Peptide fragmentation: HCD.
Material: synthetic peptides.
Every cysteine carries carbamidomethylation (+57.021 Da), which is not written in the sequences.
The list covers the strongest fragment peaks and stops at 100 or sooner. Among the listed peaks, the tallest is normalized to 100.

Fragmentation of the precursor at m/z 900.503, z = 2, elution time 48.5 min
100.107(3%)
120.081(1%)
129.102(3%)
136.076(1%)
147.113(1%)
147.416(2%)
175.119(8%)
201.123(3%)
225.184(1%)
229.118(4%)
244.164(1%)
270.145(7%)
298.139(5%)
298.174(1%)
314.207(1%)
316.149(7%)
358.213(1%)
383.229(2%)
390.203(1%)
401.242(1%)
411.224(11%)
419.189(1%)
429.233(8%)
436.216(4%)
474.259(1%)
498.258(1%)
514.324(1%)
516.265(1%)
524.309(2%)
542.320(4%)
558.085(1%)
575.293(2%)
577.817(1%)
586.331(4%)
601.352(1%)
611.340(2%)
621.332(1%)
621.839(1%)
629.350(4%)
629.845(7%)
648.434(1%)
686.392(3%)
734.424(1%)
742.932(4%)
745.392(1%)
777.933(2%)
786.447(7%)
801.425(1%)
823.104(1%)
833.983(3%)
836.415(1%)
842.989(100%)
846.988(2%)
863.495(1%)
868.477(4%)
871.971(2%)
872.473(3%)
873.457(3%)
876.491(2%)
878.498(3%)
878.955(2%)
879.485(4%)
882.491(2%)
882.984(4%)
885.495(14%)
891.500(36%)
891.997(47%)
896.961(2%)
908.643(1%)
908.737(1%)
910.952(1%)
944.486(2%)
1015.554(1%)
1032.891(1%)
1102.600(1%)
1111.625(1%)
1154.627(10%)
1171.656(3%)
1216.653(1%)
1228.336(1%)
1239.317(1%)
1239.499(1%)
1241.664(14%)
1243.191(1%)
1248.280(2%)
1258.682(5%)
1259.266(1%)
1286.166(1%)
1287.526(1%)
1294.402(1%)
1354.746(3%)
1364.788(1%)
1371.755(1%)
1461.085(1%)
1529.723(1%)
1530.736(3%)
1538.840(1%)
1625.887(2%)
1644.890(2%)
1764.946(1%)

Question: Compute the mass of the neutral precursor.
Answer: Multiplying (m/z − 1.00728) by 2 gives a neutral mass of 1798.991 Da.

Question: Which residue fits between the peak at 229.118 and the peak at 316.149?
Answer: The match is serine (S): gap 87.031, residue mass 87.032.

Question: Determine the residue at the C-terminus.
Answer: Arginine (R).

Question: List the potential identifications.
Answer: DLSLISPLAQAVRSSSR, probability 99%

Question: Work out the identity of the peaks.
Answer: 175.119 is y1, 201.123 is a2, 229.118 is b2, 298.139 is b3-18, 298.174 is int(ISP), 314.207 is int(LSL), 316.149 is b3, 401.242 is a4, 411.224 is b4-18, 419.189 is y4-17, 429.233 is b4, 436.216 is y4, 514.324 is a5, 524.309 is b5-18, 542.320 is b5, 575.293 is y5-17, 577.817 is y11-17^2+, 586.331 is y11^2+, 601.352 is a6, 611.340 is b6-18, 621.332 is y12-17^2+, 621.839 is y12-17^2+ 13C, 629.350 is b6, 629.845 is y12^2+, 686.392 is y13^2+, 734.424 is y14-17^2+, 742.932 is y14^2+, 745.392 is y7-17, 777.933 is y15-17^2+, 786.447 is y15^2+, 833.983 is y16-18^2+, 842.989 is y16^2+, 872.473 is y8-18, 873.457 is y8-17, 891.500 is parent-18^2+, 891.997 is parent-17^2+, 944.486 is y9-17, 1154.627 is y11-17, 1171.656 is y11, 1241.664 is y12-17, 1258.682 is y12, 1354.746 is y13-17, 1364.788 is b13, 1538.840 is b15, 1625.887 is b16

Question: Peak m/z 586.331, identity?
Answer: You are looking at y11^2+ at m/z 586.331, which corresponds to the last 11 residues (PLAQAVRSSSR), charge 2+.

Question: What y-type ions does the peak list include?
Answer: y1, y4, y11, y12, y13, y14, y15 and y16.